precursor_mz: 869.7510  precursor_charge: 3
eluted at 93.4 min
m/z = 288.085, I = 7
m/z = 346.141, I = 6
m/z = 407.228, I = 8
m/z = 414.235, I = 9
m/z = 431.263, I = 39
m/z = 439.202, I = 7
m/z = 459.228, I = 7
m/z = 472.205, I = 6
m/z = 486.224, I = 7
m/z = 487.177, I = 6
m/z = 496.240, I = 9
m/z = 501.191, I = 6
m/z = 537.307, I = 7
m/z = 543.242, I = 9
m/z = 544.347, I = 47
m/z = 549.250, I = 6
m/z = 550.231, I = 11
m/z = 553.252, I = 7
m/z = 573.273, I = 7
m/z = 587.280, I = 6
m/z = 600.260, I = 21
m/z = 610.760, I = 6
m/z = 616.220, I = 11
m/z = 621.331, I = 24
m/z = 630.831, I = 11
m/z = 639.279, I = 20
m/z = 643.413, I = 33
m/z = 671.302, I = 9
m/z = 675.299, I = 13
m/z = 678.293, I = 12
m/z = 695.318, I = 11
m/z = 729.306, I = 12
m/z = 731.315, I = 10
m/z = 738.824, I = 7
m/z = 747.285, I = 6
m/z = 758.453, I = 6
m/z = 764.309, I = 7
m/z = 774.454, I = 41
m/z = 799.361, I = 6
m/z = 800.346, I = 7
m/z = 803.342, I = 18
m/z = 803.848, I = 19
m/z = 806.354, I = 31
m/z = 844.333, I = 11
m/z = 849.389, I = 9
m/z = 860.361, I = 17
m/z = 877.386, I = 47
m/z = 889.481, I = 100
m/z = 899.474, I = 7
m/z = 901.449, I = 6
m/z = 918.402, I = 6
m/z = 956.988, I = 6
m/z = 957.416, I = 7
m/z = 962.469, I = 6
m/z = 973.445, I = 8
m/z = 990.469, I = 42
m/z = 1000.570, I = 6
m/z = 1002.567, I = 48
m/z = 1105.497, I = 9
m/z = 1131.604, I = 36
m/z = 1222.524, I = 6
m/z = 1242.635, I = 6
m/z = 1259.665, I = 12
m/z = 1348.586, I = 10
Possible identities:
1. LFEC[Carbamidomethyl]QQALN[Deamidated]DGAQEIDMVINIGK (confident)
Mods: carbamidomethylation on C4 and deamidation on N9
Formula: C111H179N29O39S2
Monoisotopic mass: 2606.2356 Da
Error: -1.7 ppm
From protein: deoxyribose-phosphate aldolase (BJG266_LOCUS12616, A0A818XPU5)
Residues: 72-94
Explained peaks:
ion	m/z
y8	889.481
y9	1002.567
y5	544.347
b7	877.386
b8	990.469
y7	774.454
y4	431.263
y10	1131.604
y6	643.413
b6	806.354
y11-H2O^2	621.331
b7-NH3	860.361
b5	678.293
y11	1259.665
b4	550.231
b12	1348.586
y4-NH3	414.235
a7	849.389
b9	1105.497
b8-NH3	973.445
int IDMV	459.228
y17^2	901.449
y11-NH3	1242.635
int DMV	346.141
a8	962.469

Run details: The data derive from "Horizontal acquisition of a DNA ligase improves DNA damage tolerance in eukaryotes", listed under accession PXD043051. Sample origin: Adineta vaga. Experimental condition: material: whole animal soluble protein extract. The digest was prepared with trypsin. Data acquired on timsTOF Pro.